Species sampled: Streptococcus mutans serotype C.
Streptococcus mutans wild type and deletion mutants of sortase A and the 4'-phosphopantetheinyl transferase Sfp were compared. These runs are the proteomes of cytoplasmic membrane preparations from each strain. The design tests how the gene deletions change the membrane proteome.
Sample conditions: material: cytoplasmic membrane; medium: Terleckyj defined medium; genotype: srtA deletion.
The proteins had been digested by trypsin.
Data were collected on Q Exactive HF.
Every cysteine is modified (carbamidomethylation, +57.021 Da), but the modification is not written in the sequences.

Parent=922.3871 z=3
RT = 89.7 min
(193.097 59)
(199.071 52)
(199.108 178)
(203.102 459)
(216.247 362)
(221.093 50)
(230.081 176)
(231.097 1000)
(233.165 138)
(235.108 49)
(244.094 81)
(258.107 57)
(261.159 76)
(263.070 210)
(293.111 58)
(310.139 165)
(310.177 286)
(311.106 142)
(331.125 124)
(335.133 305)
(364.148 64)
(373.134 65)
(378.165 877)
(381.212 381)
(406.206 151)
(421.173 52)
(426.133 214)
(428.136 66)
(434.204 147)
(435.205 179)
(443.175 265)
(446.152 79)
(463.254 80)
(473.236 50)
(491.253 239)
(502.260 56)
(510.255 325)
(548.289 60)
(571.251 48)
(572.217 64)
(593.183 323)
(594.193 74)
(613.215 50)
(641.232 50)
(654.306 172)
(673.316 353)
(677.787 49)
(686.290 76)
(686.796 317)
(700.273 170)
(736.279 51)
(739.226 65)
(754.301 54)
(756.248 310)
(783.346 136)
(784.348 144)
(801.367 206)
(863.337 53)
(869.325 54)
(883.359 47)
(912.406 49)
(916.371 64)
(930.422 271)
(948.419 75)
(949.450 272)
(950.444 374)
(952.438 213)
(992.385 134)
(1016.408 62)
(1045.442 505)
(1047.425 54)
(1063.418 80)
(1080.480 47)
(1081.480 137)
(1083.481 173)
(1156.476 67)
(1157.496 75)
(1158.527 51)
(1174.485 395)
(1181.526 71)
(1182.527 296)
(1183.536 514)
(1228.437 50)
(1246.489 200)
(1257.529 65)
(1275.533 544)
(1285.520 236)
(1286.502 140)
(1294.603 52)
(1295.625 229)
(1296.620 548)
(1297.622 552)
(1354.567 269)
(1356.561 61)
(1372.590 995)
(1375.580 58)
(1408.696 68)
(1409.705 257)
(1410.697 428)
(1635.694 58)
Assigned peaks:
mz,ion
310.177,y2+
381.212,y3+
510.255,y4+
673.316,y5+
801.367,y6+
930.422,y7+
1045.442,y8+
1174.485,y9+
1275.533,y10+
1372.590,y11+
686.796,y11++
231.097,b2+
378.165,b3+
491.253,b4+
654.306,b5+
916.371,b7+
1246.489,b10+
784.348,y6-NH3+
912.406,y7-H2O+
1156.476,y9-H2O+
1257.529,y10-H2O+
1354.567,y11-H2O+
677.787,y11-H2O++
1047.425,y17-H2O++
473.236,b4-H2O+
783.346,b6-H2O+
203.102,a2+
463.254,a4+
199.108,PT internal
233.165,FL-CO internal
235.108,AY internal
244.094,QD internal
258.107,EQ internal
261.159,FL internal
263.070,M(+15.99)D internal
293.111,YE internal
311.106,YM(+15.99) internal
331.125,DSQ internal
364.148,YEA internal
373.134,DEQ internal
421.173,EQY internal
426.133,YM(+15.99)D internal
443.175,PTED internal
446.152,DSQD internal
572.217,PTEDE internal
700.273,PTEDEQ internal
Candidate: TEFLYM(+15.99)DSQDFPTEDEQYEAYK
Conf.: 99%
Alternatives: n/a
Molecular formula: C123H169N25O46S; Monoisotopic mass: 2764.1374 Da; Error: +0.7 ppm; Intensity explained: 56%; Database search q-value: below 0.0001; From protein: Phosphoenolpyruvate-protein phosphotransferase (ptsI, P45595); Residues: 299-320; Residues the ladder does not order: T1-E2, M6-D7, S8-D10, Y21-K22